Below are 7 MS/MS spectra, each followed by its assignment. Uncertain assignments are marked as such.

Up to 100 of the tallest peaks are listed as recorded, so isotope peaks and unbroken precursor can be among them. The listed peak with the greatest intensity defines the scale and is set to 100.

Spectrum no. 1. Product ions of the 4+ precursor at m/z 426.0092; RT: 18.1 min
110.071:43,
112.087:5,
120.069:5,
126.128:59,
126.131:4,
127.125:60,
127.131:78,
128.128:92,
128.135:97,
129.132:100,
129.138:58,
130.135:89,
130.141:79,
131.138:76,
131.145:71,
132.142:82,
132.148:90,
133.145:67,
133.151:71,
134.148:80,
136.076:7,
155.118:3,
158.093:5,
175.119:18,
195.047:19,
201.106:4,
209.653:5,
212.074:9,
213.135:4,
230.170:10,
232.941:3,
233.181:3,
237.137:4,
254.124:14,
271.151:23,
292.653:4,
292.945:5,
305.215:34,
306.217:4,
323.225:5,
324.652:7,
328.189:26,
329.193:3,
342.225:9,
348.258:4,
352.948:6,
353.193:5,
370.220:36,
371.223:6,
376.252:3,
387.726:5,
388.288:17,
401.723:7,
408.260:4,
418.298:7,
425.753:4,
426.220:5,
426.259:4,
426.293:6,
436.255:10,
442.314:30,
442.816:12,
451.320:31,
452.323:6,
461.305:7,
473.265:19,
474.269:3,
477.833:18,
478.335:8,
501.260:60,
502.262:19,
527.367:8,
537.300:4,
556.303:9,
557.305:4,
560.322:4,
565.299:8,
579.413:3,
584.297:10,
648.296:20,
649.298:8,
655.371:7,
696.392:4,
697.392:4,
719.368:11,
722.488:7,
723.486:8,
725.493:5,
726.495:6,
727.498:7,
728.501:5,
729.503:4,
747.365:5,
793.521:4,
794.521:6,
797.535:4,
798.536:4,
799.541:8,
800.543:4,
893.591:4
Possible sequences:
- NRVMM[+15.9949]VAK[+304.2071]K[+304.2071]: 98%
Fragment assignments: 451.320 y1+ | 442.314 y2++ | 477.833 y3++ | 527.367 y4++ | 271.151 b2+ | 370.220 b3+ | 501.260 b4+ | 648.296 b5+ | 324.652 b5++ | 747.365 b6+ | 254.124 b2-NH3+ | 353.193 b3-NH3+ | 584.297 b5-CH4SO+ | 342.225 a3+ | 473.265 a4+ | 719.368 a6+ | 112.087 imm(R-NH3) | 305.215 cleaved tag | 126.128 reporter | 126.131 reporter | 127.125 reporter | 127.131 reporter | 128.128 reporter | 128.135 reporter | 129.132 reporter | 129.138 reporter | 130.135 reporter | 130.141 reporter | 131.138 reporter | 131.145 reporter | 132.142 reporter | 132.148 reporter | 133.145 reporter | 133.151 reporter | 134.148 reporter | 306.217 cleaved tag isotope | 371.223 b3+ isotope | 442.816 y2++ isotope | 452.323 y1+ isotope | 474.269 a4+ isotope | 478.335 y3++ isotope | 502.262 b4+ isotope | 649.298 b5+ isotope

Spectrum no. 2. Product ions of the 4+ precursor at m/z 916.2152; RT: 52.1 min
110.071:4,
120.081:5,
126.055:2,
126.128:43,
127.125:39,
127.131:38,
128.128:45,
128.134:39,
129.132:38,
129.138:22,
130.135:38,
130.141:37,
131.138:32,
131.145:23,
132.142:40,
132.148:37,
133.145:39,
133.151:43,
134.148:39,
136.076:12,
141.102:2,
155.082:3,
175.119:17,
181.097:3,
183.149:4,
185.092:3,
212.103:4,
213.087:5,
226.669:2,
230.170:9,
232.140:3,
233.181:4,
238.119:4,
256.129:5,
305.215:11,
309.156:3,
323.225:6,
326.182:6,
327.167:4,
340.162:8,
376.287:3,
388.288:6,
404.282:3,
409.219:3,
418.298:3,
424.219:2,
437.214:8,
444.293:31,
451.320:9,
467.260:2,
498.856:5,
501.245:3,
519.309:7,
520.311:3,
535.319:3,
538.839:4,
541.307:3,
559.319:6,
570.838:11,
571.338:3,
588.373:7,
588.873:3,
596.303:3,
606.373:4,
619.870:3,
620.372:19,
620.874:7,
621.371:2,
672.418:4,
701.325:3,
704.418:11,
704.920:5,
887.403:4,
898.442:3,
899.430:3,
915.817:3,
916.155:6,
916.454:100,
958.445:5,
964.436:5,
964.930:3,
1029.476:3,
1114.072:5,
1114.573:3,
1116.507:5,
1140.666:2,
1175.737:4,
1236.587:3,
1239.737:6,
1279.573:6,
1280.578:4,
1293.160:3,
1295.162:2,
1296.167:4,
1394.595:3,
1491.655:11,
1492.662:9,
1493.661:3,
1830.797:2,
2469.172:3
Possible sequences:
- [+304.2071]-K[+304.2071]M[+15.9949]GQAVPAPTGAPPGGQPDYSAAWAEYYR with an M+1 precursor: 99%
Fragment assignments: 175.119 y1+ | 501.245 y3+ | 701.325 y5+ | 887.403 y6+ | 958.445 y7+ | 1029.476 y8+ | 1116.507 y9+ | 1279.573 y10+ | 1394.595 y11+ | 1491.655 y12+ | 1830.797 y16+ | 964.436 y17++ | 535.319 b4++ | 1140.666 b5+ | 570.838 b5++ | 1239.737 b6+ | 620.372 b6++ | 704.418 b8++ | 1175.737 b6-CH4SO+ | 212.103 PGG internal | 238.119 PTG-H2O internal | 256.129 PTG internal | 309.156 PPGG internal | 327.167 APTG internal | 340.162 PGGQ internal | 424.219 PAPTG internal | 437.214 PPGGQ internal | 136.076 imm(Y) | 305.215 cleaved tag | 126.128 reporter | 127.125 reporter | 127.131 reporter | 128.128 reporter | 128.134 reporter | 129.132 reporter | 129.138 reporter | 130.135 reporter | 130.141 reporter | 131.138 reporter | 131.145 reporter | 132.142 reporter | 132.148 reporter | 133.145 reporter | 133.151 reporter | 134.148 reporter | 571.338 b5++ isotope | 620.874 b6++ isotope | 621.371 b6++ 2nd isotope | 704.920 b8++ isotope | 964.930 y17++ isotope | 1280.578 y10+ isotope | 1492.662 y12+ isotope | 1493.661 y12+ 2nd isotope

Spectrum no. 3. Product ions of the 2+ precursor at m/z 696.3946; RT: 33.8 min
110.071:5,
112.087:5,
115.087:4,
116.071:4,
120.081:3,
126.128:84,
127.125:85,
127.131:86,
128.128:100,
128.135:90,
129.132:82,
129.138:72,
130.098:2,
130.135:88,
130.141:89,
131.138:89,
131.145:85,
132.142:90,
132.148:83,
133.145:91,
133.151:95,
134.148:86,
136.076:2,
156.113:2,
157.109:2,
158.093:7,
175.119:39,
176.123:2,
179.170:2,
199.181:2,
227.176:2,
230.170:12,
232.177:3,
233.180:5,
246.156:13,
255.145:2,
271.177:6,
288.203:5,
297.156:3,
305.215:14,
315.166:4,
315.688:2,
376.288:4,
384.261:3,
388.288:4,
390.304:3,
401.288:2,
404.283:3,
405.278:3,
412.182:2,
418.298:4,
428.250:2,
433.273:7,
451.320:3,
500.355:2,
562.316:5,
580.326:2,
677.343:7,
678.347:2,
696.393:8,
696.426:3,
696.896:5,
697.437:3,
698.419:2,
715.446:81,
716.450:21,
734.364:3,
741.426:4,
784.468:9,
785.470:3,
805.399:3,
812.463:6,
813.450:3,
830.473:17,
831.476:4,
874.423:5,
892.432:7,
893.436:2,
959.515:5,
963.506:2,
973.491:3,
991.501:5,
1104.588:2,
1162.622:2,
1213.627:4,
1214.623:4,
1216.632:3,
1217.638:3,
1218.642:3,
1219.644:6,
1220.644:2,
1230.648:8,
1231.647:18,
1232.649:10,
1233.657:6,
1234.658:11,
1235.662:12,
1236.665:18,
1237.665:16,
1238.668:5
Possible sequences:
- [+304.2071]-QEN[+0.9840]GASVILR: 99%
Fragment assignments: 175.119 y1+ | 288.203 y2+ | 401.288 y3+ | 500.355 y4+ | 715.446 y7+ | 830.473 y8+ | 959.515 y9+ | 433.273 b1+ | 562.316 b2+ | 677.343 b3+ | 734.364 b4+ | 805.399 b5+ | 892.432 b6+ | 991.501 b7+ | 1104.588 b8+ | 157.109 y1-H2O+ | 158.093 y1-NH3+ | 271.177 y2-NH3+ | 384.261 y3-NH3+ | 698.419 y7-NH3+ | 812.463 y8-H2O+ | 813.450 y8-NH3+ | 874.423 b6-H2O+ | 973.491 b7-H2O+ | 405.278 a1+ | 963.506 a7+ | 696.393 precursor++ | 199.181 IL-CO internal | 227.176 IL internal | 315.166 GASV internal | 112.087 imm(R-NH3) | 305.215 cleaved tag | 126.128 reporter | 127.125 reporter | 127.131 reporter | 128.128 reporter | 128.135 reporter | 129.132 reporter | 129.138 reporter | 130.135 reporter | 130.141 reporter | 131.138 reporter | 131.145 reporter | 132.142 reporter | 132.148 reporter | 133.145 reporter | 133.151 reporter | 134.148 reporter | 176.123 y1+ isotope | 678.347 b3+ isotope | 696.896 precursor++ isotope | 716.450 y7+ isotope | 831.476 y8+ isotope | 893.436 b6+ isotope

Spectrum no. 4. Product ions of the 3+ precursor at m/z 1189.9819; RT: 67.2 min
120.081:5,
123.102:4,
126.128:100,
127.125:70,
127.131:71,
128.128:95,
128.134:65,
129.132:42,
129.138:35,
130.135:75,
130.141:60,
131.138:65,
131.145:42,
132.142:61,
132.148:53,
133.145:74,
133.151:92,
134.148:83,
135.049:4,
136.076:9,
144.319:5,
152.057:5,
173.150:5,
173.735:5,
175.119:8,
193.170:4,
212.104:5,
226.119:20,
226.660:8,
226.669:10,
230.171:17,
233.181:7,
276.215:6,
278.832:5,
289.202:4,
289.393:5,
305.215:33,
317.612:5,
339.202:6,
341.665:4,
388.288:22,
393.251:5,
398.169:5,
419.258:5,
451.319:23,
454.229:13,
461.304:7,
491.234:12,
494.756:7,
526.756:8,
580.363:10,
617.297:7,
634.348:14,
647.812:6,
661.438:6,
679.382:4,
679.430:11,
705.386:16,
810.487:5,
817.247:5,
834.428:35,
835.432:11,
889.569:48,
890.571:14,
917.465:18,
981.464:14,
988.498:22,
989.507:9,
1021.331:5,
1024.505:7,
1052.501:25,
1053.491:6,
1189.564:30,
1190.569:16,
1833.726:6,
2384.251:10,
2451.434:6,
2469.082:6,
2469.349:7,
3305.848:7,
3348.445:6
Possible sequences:
- [+304.2071]-GGTNAEM[+15.9949]APQIDYTVMVFK[+304.2071]PIVEK[+304.2071] with an M+1 precursor: 85%
Fragment assignments: 451.319 y1+ | 580.363 y2+ | 679.430 y3+ | 889.569 y5+ | 661.438 y6++ | 419.258 b2+ | 634.348 b4+ | 705.386 b5+ | 834.428 b6+ | 981.464 b7+ | 1052.501 b8+ | 917.465 b7-CH4SO+ | 988.498 b8-CH4SO+ | 1024.505 a8+ | 339.202 PQI internal | 454.229 PQID internal | 617.297 PQIDY internal | 810.487 MVFK[+304.2071] internal | 120.081 imm(F) | 136.076 imm(Y) | 305.215 cleaved tag | 126.128 reporter | 127.125 reporter | 127.131 reporter | 128.128 reporter | 128.134 reporter | 129.132 reporter | 129.138 reporter | 130.135 reporter | 130.141 reporter | 131.138 reporter | 131.145 reporter | 132.142 reporter | 132.148 reporter | 133.145 reporter | 133.151 reporter | 134.148 reporter | 835.432 b6+ isotope | 890.571 y5+ isotope | 989.507 b8-CH4SO+ isotope

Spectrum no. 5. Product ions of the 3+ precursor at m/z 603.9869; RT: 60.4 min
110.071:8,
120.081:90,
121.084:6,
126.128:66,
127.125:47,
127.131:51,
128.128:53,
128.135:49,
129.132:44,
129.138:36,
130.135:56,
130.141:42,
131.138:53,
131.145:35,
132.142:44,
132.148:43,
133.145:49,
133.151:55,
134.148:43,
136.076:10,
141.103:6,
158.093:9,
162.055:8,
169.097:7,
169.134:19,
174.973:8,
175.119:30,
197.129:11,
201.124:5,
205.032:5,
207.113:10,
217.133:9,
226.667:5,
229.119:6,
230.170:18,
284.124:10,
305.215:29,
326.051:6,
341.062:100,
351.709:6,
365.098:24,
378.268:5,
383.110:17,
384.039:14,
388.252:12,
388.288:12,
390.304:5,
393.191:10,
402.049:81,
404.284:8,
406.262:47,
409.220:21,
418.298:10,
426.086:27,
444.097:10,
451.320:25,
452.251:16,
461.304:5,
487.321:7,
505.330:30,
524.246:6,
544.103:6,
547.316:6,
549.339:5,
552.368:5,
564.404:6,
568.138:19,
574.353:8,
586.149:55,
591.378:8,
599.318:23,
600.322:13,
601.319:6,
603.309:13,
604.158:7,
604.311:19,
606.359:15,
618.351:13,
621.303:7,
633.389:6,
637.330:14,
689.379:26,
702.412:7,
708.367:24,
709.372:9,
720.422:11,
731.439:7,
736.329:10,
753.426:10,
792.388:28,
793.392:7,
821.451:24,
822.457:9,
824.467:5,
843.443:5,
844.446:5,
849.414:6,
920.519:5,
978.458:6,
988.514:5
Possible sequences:
- [+304.2071]-TPADCPVIAIDSFR with an M+1 precursor: 99%
Fragment assignments: 175.119 y1+ | 409.220 y3+ | 524.246 y4+ | 637.330 y5+ | 708.367 y6+ | 821.451 y7+ | 920.519 y8+ | 406.262 b1+ | 574.353 b3+ | 689.379 b4+ | 792.388 b5+ | 988.514 b7+ | 158.093 y1-NH3+ | 452.251 y8-NH3++ | 378.268 a1+ | 284.124 PAD internal | 120.081 imm(F) | 305.215 cleaved tag | 126.128 reporter | 127.125 reporter | 127.131 reporter | 128.128 reporter | 128.135 reporter | 129.132 reporter | 129.138 reporter | 130.135 reporter | 130.141 reporter | 131.138 reporter | 131.145 reporter | 132.142 reporter | 132.148 reporter | 133.145 reporter | 133.151 reporter | 134.148 reporter | 121.084 imm(F) isotope | 709.372 y6+ isotope | 793.392 b5+ isotope | 822.457 y7+ isotope

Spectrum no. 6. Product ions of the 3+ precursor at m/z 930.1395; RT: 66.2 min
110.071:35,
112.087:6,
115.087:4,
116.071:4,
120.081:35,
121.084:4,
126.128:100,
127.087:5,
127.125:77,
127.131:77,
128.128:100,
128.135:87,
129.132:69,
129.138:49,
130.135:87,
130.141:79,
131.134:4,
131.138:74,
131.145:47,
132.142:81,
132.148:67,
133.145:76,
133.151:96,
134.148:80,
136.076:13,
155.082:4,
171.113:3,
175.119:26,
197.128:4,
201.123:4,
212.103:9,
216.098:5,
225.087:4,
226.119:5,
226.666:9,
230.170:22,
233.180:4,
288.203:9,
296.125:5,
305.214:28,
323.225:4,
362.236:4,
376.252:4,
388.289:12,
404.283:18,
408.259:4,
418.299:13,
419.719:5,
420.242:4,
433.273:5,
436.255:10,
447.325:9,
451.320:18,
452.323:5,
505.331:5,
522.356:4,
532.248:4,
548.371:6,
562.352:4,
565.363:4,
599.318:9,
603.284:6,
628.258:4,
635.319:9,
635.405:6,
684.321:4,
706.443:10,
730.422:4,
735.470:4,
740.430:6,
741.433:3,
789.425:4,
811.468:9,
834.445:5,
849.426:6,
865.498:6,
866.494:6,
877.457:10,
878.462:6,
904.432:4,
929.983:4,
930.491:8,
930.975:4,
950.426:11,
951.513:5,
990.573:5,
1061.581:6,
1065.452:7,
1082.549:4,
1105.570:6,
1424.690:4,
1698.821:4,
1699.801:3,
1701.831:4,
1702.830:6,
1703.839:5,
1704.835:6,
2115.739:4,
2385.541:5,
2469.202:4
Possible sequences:
- [+304.2071]-N[+0.9840]GM[+15.9949]TLLMMGSADALPEEPSAK[+304.2071]: 80%
Fragment assignments: 451.320 y1+ | 522.356 y2+ | 706.443 y4+ | 1061.581 y7+ | 420.242 b1+ | 951.513 b6+ | 1082.549 b7+ | 505.331 y2-NH3+ | 305.214 cleaved tag | 126.128 reporter | 127.125 reporter | 127.131 reporter | 128.128 reporter | 128.135 reporter | 129.132 reporter | 129.138 reporter | 130.135 reporter | 130.141 reporter | 131.134 reporter | 131.138 reporter | 131.145 reporter | 132.142 reporter | 132.148 reporter | 133.145 reporter | 133.151 reporter | 134.148 reporter | 452.323 y1+ isotope

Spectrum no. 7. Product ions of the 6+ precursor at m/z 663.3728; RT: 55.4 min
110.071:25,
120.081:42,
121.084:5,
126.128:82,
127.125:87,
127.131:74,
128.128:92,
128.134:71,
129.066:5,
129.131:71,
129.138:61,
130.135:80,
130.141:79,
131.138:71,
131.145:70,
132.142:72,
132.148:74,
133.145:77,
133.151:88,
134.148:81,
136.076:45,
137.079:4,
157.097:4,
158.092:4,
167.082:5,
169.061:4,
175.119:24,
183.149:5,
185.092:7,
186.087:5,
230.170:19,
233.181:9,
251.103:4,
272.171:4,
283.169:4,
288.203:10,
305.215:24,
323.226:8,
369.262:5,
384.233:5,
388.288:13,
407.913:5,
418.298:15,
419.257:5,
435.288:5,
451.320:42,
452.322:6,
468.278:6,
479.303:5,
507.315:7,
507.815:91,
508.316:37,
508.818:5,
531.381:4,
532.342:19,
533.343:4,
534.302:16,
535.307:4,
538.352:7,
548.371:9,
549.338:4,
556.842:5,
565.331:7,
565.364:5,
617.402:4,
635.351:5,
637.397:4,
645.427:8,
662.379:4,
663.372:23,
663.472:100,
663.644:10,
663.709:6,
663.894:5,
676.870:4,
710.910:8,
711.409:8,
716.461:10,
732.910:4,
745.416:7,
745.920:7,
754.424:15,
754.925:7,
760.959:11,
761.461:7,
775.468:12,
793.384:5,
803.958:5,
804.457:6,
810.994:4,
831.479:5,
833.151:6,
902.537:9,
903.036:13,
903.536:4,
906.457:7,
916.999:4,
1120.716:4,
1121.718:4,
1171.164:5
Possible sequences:
- [+304.2071]-K[+304.2071]YGGPPPDSVYSGQQPSVGTEIFVGK[+304.2071]IPR with an M+2 precursor: 95%
Fragment assignments: 175.119 y1+ | 272.171 y2+ | 1120.716 y7+ | 617.402 y8++ | 760.959 y11++ | 902.537 y14++ | 369.262 b1++ | 479.303 b3++ | 507.815 b4++ | 710.910 b8++ | 754.424 b9++ | 803.958 b10++ | 158.092 y1-NH3+ | 745.416 b9-H2O++ | 120.081 imm(F) | 136.076 imm(Y) | 305.215 cleaved tag | 126.128 reporter | 127.125 reporter | 127.131 reporter | 128.128 reporter | 128.134 reporter | 129.131 reporter | 129.138 reporter | 130.135 reporter | 130.141 reporter | 131.138 reporter | 131.145 reporter | 132.142 reporter | 132.148 reporter | 133.145 reporter | 133.151 reporter | 134.148 reporter | 121.084 imm(F) isotope | 137.079 imm(Y) isotope | 508.316 b4++ isotope | 508.818 b4++ 2nd isotope | 711.409 b8++ isotope | 745.920 b9-H2O++ isotope | 754.925 b9++ isotope | 761.461 y11++ isotope | 804.457 b10++ isotope | 903.036 y14++ isotope | 903.536 y14++ 2nd isotope | 1121.718 y7+ isotope

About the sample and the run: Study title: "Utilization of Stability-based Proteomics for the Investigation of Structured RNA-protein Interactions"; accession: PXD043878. The sample was taken from Homo sapiens. Conditions of this sample: strain: LNCaP; material: nuclear lysate. Protease for the digest: trypsin. Instrument = Orbitrap Exploris 480; fragmentation = HCD.